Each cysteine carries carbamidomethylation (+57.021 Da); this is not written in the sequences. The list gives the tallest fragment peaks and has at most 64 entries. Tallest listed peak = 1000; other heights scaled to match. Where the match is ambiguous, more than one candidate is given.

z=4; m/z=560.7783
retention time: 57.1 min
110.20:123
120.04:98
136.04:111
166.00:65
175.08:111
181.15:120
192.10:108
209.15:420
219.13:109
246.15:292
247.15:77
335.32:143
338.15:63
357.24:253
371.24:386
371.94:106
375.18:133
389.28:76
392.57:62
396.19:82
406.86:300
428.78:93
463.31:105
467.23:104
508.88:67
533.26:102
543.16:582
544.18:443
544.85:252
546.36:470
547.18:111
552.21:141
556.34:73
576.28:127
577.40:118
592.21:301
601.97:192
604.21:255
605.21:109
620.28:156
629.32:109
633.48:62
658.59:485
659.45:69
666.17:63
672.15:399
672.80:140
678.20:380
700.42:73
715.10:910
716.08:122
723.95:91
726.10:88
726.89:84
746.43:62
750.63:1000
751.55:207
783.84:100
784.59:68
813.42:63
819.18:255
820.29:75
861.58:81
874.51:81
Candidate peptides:
* AHEEHHALLDAWLARDEAR: 99%
Formula: C97H146N32O30
Theoretical neutral mass: 2239.0883 Da
Share of listed intensity explained: 60%
Bond coverage: 12 of 18
Marked peaks:
m/z 175.08: y1+
m/z 246.15: y2+
m/z 375.18: y3+
m/z 601.97: y10++
m/z 658.59: y11++
m/z 715.10: y12++
m/z 750.63: y13++
m/z 819.18: y14++
m/z 546.36: y14+++
m/z 592.21: y15+++
m/z 678.20: y17+++
m/z 723.95: y18+++
m/z 209.15: b2+
m/z 338.15: b3+
m/z 467.23: b4+
m/z 604.21: b5+
m/z 371.24: b6++
m/z 406.86: b7++
m/z 463.31: b8++
m/z 700.42: y6-NH3+
m/z 813.42: y7-NH3+
m/z 181.15: a2+
m/z 576.28: a5+
m/z 357.24: y3-H2O+ or y9-H2O+++
m/z 629.32: y5-NH3+ or y16-H2O+++
m/z 556.34: prec-H2O++++
m/z 110.20: H immonium
m/z 605.21: b5+ iso1

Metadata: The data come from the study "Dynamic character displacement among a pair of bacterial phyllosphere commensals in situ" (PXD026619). Species in the dataset: Rhizobium sp. Leaf68 and Sphingomonas sp. Leaf257. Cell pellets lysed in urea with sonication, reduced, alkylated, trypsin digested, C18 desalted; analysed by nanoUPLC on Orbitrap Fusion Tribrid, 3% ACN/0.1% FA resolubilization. enzyme=trypsin. The fragmentation method was HCD, and the measurements were made on Orbitrap Fusion. MS2 resolution: low (0.5 m/z tolerance).